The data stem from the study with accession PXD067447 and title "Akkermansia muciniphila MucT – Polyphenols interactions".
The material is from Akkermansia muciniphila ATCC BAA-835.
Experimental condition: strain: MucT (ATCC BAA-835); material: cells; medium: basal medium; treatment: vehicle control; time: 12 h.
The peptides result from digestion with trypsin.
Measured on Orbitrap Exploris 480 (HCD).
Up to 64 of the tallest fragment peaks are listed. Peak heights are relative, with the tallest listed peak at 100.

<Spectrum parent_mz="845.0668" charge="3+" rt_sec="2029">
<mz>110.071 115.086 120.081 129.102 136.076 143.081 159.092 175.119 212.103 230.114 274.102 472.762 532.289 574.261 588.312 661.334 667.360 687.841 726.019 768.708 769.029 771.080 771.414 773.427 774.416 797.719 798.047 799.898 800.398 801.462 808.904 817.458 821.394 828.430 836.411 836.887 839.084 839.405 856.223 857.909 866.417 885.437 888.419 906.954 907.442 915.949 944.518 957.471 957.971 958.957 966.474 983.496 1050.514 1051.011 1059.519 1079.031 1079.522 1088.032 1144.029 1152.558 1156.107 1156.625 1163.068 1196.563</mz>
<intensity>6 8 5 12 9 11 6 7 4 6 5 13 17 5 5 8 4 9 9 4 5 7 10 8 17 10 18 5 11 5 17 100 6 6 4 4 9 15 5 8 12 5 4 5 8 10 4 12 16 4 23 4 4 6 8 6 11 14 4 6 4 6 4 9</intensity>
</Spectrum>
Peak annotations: 175.12 = y1, 944.52 = y7, 472.76 = y7(2+), 687.84 = y11(2+), 808.90 = y13(2+), 866.42 = y14(2+), 915.95 = y15(2+), 966.47 = y16(2+), 1059.52 = y17(2+), 1088.03 = y18(2+), 1152.56 = y19(2+), 821.39 = y21(3+), 143.08 = b2, 230.11 = b3, 799.90 = y13-18(2+), 800.40 = y13-17(2+), 857.91 = y14-17(2+), 906.95 = y15-18(2+), 907.44 = y15-17(2+), 957.47 = y16-18(2+), 957.97 = y16-17(2+), 1050.51 = y17-18(2+), 1051.01 = y17-17(2+), 1079.03 = y18-18(2+), 1079.52 = y18-17(2+), 1144.03 = y19-17(2+), 212.10 = b3-18, 115.09 = a2, 274.10 = SEG internal, 159.09 = immonium W
Suggested sequence: AASEGWTVDIESPMDRAERWAR
Probability: 0.99
Mods: none; Elemental formula: C108H165N33O36S; Calculated mass: 2532.1816 Da; Mass error: -1.2 ppm; Protein's organism: Akkermansia muciniphila; Measured neutral mass: 2532.179 Da